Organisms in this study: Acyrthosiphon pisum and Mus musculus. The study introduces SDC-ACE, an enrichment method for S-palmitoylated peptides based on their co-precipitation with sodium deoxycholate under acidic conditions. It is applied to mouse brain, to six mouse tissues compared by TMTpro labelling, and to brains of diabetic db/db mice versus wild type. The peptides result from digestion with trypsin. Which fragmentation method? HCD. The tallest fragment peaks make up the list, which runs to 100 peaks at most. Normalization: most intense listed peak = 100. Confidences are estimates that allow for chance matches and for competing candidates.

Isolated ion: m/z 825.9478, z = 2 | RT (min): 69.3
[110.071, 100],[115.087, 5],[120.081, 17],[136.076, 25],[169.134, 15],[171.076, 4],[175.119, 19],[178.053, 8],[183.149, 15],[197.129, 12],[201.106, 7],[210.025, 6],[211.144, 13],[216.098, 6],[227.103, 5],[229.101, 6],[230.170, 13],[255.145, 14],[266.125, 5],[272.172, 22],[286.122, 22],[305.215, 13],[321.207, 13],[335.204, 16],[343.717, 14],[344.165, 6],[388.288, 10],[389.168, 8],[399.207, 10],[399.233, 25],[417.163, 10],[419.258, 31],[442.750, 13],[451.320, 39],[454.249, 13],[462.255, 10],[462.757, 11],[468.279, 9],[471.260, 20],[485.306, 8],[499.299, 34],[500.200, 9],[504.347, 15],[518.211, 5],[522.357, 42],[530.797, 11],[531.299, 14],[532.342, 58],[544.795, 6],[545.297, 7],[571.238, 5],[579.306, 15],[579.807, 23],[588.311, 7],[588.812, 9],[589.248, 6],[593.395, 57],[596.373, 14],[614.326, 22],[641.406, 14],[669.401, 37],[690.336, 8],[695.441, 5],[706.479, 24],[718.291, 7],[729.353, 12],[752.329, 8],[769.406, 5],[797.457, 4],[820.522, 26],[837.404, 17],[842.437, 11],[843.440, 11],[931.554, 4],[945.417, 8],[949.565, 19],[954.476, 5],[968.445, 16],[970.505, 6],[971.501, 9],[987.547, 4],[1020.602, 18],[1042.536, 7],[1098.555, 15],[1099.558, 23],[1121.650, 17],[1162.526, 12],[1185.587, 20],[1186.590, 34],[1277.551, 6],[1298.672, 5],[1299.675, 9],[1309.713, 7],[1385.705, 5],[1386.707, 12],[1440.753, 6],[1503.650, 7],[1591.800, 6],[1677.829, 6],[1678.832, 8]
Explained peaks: 451.320 (y1 +K(tmtpro)), 522.357 (y2 +A), 593.395 (y3 +A), 706.479 (y4 +L), 820.522 (y5 +N), 949.565 (y6 +E), 1020.602 (y7 +A), 1121.650 (y8 +T), 1309.713 (y10 +GM), 1440.753 (y11 +M), 769.406 (y12 2+ +P), 211.144 (b2 +LP), 399.207 (b4 +MG), 945.417 (b9), 504.347 (y2-H2O), 931.554 (y6-H2O), 183.149 (a2), 286.122 (int PMG), 417.163 (int PMGM), 518.211 (int PMGMT), 589.248 (int PMGMTA), 305.215 (tag ion)
Peptide call: LPMGMTAENLAAK(tmtpro)
Posterior probability: 99%
Also possible: n/a
Formula: C65[13C]7H124N16[15N]2O21S2; Mass error: +0.3 ppm; Cleavages seen: 12 of 12; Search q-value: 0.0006; Protein match: 3-ketoacyl-CoA thiolase, mitochondrial (Acaa2, Q8BWT1); Position in protein: 159-171; Protein's organism: Mus musculus; Neutral mass: 1649.881 Da